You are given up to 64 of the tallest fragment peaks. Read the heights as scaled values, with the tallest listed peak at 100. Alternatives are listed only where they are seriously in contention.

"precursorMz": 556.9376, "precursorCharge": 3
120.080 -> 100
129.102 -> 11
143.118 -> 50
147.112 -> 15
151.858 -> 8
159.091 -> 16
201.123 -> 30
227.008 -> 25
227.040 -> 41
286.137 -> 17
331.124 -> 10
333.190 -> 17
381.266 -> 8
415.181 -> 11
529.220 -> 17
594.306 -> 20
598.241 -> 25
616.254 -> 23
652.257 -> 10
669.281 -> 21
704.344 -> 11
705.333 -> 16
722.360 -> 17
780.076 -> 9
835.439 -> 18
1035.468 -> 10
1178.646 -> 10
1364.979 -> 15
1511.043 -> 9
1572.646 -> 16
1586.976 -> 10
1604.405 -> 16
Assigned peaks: 147.112 y(1) +K | 333.190 y(2) +W | 594.306 y(4) +FN | 722.360 y(5) +Q | 835.439 y(6) +L | 286.137 b(2) +[+57.0215]-LD | 415.181 b(3) +E | 529.220 b(4) +N | 616.254 b(5) +S | 129.102 y(1)-H2O | 705.333 y(5)-NH3 | 598.241 b(5)-H2O | 669.281 b(6)-H2O | 143.118 a(1) | 331.124 int(ENS) | 120.080 imm(F) | 159.091 imm(W)
Top hit: [+57.0215]-LDENSAFLQFNWK (more likely than not, 75%)
Neutral mass: 1667.791 Da

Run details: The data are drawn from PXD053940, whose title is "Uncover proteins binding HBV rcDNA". Source organism: Homo sapiens. Sample conditions: strain: HepG2-NTCP-K7; material: cell extract; time: 5 min; extract: streptavidin bead pull-down, urea elution. Digestion was done with trypsin. Mass spectrometer: Orbitrap Exploris 480. Fragmentation method: HCD.